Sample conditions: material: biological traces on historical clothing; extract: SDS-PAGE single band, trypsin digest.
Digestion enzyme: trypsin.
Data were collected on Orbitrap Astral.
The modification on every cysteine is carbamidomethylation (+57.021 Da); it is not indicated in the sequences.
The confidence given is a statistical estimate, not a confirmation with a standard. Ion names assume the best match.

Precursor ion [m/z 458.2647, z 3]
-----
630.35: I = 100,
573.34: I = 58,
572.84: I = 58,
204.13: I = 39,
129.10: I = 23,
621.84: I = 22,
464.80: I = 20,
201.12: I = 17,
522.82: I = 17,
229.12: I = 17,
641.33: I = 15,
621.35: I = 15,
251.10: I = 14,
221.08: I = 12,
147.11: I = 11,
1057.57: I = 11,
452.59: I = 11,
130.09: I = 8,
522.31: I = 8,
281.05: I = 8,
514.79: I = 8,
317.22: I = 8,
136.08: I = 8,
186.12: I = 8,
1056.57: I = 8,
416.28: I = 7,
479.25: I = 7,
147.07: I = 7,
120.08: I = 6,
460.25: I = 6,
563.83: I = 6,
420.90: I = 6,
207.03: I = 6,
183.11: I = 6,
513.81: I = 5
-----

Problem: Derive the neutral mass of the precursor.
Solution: Taking the proton mass 1.00728 off the m/z and then multiplying by 3 gives 1371.772 Da.

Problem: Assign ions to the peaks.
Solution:
- 147.11: y1 +K
- 204.13: y2 +G
- 317.22: y3 +I
- 416.28: y4 +V
- 464.80: y8²⁺
- 522.31: y9²⁺ +D
- 572.84: y10²⁺ +T
- 630.35: y11²⁺ +D
- 229.12: b2 +ID
- 479.25: b8²⁺
- 1056.57: b9 +V
- 129.10: y1-H2O
- 130.09: y1-NH3
- 186.12: y2-H2O
- 563.83: y10-H2O²⁺
- 621.35: y11-H2O²⁺
- 621.84: y11-NH3²⁺
- 201.12: a2
- 573.34: y10²⁺ 13C

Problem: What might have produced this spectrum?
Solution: IDTDKIRDVIGK - 0.99

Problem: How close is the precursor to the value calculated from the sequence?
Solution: From the calculated m/z, 458.2647, an error of +0.1 ppm follows.

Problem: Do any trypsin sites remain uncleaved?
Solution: Yes: after K5 and R7 (2 in all).